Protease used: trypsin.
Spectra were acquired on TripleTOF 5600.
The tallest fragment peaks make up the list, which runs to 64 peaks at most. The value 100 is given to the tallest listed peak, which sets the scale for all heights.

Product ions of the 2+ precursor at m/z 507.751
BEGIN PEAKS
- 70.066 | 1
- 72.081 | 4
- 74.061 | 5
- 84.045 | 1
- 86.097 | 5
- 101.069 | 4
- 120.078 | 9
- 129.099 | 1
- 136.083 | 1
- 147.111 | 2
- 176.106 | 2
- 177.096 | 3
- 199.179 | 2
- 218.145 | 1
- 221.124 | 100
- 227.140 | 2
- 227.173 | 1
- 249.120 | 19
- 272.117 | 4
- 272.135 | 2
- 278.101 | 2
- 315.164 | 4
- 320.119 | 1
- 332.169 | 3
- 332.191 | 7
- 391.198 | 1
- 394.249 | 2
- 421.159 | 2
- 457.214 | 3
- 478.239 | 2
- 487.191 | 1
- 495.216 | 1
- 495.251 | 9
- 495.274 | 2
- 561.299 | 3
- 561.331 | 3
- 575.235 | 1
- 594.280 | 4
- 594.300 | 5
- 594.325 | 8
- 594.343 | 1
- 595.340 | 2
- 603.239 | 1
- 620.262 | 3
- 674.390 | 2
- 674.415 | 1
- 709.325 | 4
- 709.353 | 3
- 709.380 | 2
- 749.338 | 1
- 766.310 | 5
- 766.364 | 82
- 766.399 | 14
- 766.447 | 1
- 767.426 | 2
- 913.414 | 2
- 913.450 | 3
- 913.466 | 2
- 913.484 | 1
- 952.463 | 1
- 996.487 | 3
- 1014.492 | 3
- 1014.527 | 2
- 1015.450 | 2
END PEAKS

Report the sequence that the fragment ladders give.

The neutral mass of the precursor (m/z 507.751, 2+) is 1013.487 Da.

Here is the y series, read from the C-terminus and starting from water plus a proton (19.018):
y1 147.111: +128.093 = K
y2 218.145: +71.034 = A
y3 332.191: +114.046 = N
y4 495.251: +163.060 = Y
y5 594.325: +99.074 = V
y6 709.353: +115.028 = D
y7 766.364: +57.011 = G
y8 913.450: +147.086 = F
From the end of the y ladder to the whole peptide (MH+): 101.04 = T

b series, N-terminal end first, starting from the mass of a proton (1.007):
b2 249.120: +248.113 = a gap that fits F + T (order open)
b4 421.159: +172.039 = a gap that fits D + G (order open)

The match is TFGDVYNAK (calculated mass 1013.482 Da).

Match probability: 99%
Fragment ions:
147.111 y(1)
218.145 y(2)
332.191 y(3)
495.251 y(4)
594.325 y(5)
709.353 y(6)
766.364 y(7)
913.450 y(8)
457.214 y(8)^2+
249.120 b(2)
421.159 b(4)
129.099 y(1)-H2O
315.164 y(3)-NH3
478.239 y(4)-NH3
749.338 y(7)-NH3
74.061 a(1)
221.124 a(2)
272.117 int GDV
320.119 int FGD
72.081 imm(V)
120.078 imm(F)